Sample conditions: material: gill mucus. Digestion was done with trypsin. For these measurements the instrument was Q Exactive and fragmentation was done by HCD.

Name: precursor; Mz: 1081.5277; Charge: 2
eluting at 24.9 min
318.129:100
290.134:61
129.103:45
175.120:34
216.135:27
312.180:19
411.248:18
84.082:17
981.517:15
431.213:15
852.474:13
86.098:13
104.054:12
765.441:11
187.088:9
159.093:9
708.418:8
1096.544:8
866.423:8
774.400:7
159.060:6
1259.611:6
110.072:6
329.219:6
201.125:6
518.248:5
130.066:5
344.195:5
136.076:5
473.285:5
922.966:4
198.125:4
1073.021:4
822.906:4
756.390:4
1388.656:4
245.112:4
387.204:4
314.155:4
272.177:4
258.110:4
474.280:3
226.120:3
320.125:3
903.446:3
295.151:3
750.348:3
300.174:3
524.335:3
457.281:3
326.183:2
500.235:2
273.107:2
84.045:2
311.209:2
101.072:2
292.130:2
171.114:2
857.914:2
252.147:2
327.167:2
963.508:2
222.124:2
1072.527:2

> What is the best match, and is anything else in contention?
MWISKQEYDESGPSIVHR
ID confidence: almost certain

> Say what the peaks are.
84.045 (immonium E-H2O), 84.082 (immonium K-NH3), 86.098 (immonium L/I), 101.072 (immonium Q), 104.054 (immonium M), 110.072 (immonium H), 136.076 (immonium Y), 159.093 (immonium W), 175.120 (y1), 198.125 (int(SK-H2O)), 201.125 (int(IS)), 216.135 (int(SK)), 258.110 (int(QE)), 272.177 (int(WI-CO)), 290.134 (a2), 295.151 (y2-NH3), 300.174 (int(WI)), 311.209 (int(ISK-H2O)), 312.180 (y2), 318.129 (b2), 326.183 (int(SKQ-H2O)), 329.219 (int(ISK)), 344.195 (int(SKQ)), 387.204 (int(WIS)), 411.248 (y3), 431.213 (b3), 457.281 (int(ISKQ)), 500.235 (b4-H2O), 518.248 (b4), 524.335 (y4), 708.418 (y6), 750.348 (y13-NH3²⁺), 756.390 (b6-H2O), 765.441 (y7), 774.400 (b6), 822.906 (y14²⁺), 852.474 (y8), 857.914 (y15-NH3²⁺), 866.423 (y15²⁺), 903.446 (b7), 922.966 (y16²⁺), 963.508 (y9-H2O), 981.517 (y9), 1072.527 (parent-H2O²⁺), 1073.021 (parent-NH3²⁺), 1096.544 (y10), 1259.611 (y11), 1388.656 (y12)